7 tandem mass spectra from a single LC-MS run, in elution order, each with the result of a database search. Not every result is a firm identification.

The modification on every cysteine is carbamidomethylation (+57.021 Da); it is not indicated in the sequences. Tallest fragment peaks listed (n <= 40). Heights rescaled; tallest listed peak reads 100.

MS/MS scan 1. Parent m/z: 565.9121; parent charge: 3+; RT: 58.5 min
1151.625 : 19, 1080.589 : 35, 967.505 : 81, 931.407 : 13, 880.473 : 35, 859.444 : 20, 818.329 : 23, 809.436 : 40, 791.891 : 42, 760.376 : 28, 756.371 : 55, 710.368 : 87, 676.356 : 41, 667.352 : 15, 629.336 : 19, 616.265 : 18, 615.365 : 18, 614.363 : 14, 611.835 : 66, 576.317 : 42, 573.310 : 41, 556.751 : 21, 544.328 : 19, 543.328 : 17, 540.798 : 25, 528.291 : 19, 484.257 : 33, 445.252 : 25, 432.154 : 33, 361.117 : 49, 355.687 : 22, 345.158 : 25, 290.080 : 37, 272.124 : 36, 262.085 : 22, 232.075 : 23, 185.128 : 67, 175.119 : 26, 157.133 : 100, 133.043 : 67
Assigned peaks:
133.043: imm(C(cam))
175.119: y1
Best hit: NPEIEAFCDECRR
Confidence: 60%
Other candidates: n/a
Probable second peptide in the scan: IACEAALSAVHQAQAR, charge 3, m/z 565.96; its peaks: b2 185.128, b3 345.158, y4 445.252, y5 573.310, y6 710.368, y7 809.436, y8 880.473, y9 967.505, y10 1080.589, y11 1151.625

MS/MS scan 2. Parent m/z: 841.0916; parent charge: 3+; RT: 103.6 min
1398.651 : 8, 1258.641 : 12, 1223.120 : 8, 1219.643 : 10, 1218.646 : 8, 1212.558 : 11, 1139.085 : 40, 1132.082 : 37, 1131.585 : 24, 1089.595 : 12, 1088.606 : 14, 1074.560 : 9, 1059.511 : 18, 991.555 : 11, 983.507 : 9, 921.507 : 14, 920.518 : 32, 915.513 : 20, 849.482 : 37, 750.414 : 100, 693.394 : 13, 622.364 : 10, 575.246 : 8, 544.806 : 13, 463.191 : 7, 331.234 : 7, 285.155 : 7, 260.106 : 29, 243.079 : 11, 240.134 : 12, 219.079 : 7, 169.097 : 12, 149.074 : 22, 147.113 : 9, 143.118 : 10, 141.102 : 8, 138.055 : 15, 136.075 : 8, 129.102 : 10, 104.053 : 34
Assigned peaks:
1132.082: y21 2+ isotope
104.053: imm(M)
260.106: b2
1131.585: y21 2+
915.513: y9
243.079: b2-NH3
129.102: y1-H2O
1074.560: y20-NH3 2+
147.113: y1
Best hit: MQPSLALQDDQEHLPSLLATDAK
Confidence: 60%
Other candidates: n/a
Probable second peptide in the scan: AM(ox)ENLLQKDPSINVIHTINEPAAVGAYQALK, charge 4, m/z 841.95; its peaks: b2 219.079, y3 331.234, b5 575.246, y6 693.394, y7 750.414, y8 849.482, y9 920.518, y10 991.555, b9 1059.511, y11 1088.606

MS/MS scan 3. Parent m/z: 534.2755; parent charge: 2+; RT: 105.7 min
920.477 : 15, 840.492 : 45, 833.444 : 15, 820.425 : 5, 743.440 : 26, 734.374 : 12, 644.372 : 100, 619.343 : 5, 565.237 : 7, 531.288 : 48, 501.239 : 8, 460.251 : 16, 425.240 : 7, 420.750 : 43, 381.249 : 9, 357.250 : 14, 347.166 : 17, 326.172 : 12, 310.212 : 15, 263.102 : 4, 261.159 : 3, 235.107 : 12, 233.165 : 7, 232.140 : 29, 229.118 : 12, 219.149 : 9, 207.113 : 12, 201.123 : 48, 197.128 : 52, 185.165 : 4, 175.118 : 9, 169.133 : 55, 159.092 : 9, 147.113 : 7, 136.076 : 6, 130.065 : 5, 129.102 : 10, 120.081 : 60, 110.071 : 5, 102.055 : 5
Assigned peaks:
120.081: imm(F)
833.444: y7
920.477: y8
357.250: y3
207.113: a2
235.107: b2
734.374: y6
129.102: y1-H2O
147.113: y1
619.343: y5
Best hit: FSVDFDPLK
Confidence: 99%
Other candidates: n/a
Mass error: +2.7 ppm
Backbone bonds with an ion: 6 of 8

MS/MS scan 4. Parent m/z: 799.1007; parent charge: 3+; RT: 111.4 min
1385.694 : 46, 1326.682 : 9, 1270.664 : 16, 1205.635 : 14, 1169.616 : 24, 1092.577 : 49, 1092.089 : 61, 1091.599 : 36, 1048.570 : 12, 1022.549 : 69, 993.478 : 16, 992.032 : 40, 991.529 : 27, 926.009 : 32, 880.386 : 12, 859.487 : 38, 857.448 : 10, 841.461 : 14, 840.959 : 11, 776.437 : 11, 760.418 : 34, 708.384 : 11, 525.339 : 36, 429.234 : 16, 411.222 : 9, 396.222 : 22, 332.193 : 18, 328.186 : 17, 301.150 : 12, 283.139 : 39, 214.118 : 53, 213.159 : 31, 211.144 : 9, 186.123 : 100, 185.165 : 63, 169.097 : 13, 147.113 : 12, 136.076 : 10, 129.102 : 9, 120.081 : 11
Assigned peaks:
186.123: a2
214.118: b2
992.032: y20 2+ isotope
283.139: b3-H2O
525.339: y5
926.009: y19 2+
991.529: y20 2+
396.222: b4-H2O
429.234: y9 2+
841.461: y17 2+ isotope
301.150: b3
147.113: y1
840.959: y17 2+
776.437: y16 2+
857.448: y9
129.102: y1-H2O
Best hit: NVSIMGIEGARPSILGSGMPPALK
Confidence: 90%
Other candidates: n/a
Mass error: +1.6 ppm
Backbone bonds with an ion: 9 of 23

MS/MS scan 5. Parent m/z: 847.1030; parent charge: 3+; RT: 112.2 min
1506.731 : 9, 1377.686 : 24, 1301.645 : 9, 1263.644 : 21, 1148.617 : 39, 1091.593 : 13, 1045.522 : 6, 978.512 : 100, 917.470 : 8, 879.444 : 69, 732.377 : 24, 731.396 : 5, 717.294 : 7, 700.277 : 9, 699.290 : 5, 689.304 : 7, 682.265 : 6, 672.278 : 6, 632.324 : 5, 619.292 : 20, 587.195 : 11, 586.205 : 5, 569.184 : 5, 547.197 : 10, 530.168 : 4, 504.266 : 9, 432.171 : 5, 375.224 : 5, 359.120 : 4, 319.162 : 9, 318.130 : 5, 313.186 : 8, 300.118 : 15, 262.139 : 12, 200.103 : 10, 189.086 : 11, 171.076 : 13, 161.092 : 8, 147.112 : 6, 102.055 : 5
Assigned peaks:
262.139: y2
200.103: b2
319.162: y3
1301.645: y12
313.186: b3
917.470: y8
1045.522: y9
147.112: y1
731.396: y7
102.055: imm(E)
632.324: y6
Best hit: AQLVSNNAQGAALGAQQWVEAIGDK
Confidence: 90%
Other candidates: n/a
Mass error: +1.8 ppm
Backbone bonds with an ion: 10 of 24
Probable second peptide in the scan: STENDGIVFLDEIDK, charge 2, m/z 847.91; its peaks: b2 189.086, b3 318.130, y3 375.224, b4 432.171, y4 504.266, b5 547.197, y5 619.292, y6 732.377, y7 879.444, y8 978.512, y9 1091.593, y10 1148.617, y11 1263.644, y12 1377.686, y13 1506.731

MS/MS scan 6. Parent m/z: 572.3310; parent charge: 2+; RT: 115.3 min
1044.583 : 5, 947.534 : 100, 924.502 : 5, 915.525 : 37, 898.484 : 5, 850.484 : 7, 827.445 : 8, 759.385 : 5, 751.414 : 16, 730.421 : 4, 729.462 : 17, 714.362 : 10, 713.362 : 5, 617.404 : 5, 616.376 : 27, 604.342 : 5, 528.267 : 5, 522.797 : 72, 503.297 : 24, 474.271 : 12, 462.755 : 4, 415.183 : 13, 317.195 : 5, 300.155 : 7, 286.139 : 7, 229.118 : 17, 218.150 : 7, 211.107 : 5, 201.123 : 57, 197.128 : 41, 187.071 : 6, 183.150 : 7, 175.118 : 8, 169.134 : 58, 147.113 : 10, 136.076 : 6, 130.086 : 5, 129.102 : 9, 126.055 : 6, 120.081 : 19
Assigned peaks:
947.534: y8
522.797: y9 2+
169.134: a2
201.123: y2-NH3
197.128: b2
120.081: imm(F)
751.414: y6
474.271: y8 2+
714.362: PPVFSW internal
147.113: y1
129.102: y1-H2O
218.150: y2
850.484: y7
1044.583: y9
604.342: y5
130.086: y1-NH3
Best hit: VPPVFSWLAK
Confidence: 99%
Other candidates: n/a
Mass error: -1.2 ppm
Backbone bonds with an ion: 7 of 9
Probable second peptide in the scan: DIGEILGLSAR, charge 2, m/z 572.32; its peaks: y1 175.118, b2 229.118, b3 286.139, b4 415.183, b5 528.267, y6 616.376, y7 729.462, b9 898.484, y9 915.525

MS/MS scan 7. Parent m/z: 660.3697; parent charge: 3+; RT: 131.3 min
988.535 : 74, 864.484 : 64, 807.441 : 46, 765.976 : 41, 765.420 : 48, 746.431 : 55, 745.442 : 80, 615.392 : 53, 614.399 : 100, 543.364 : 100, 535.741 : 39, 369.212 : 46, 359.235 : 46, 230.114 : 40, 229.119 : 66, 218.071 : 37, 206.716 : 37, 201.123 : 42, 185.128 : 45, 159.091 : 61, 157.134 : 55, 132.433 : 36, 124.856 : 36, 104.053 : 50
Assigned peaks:
543.364: y5
614.399: y6
745.442: y7
988.535: y9
229.119: b2
157.134: LA-CO internal
104.053: imm(M)
369.212: PSLA internal
359.235: y3
185.128: LA internal
201.123: a2
Best hit: LDPLPSLAIANEMAAIALR
Confidence: 90%
Other candidates: n/a
Mass error: -2.5 ppm
Backbone bonds with an ion: 6 of 18

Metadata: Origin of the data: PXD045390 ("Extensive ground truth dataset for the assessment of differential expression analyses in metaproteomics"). Peptides were produced with trypsin as the protease. Instrument: Orbitrap Exploris 480 (fragmentation by HCD).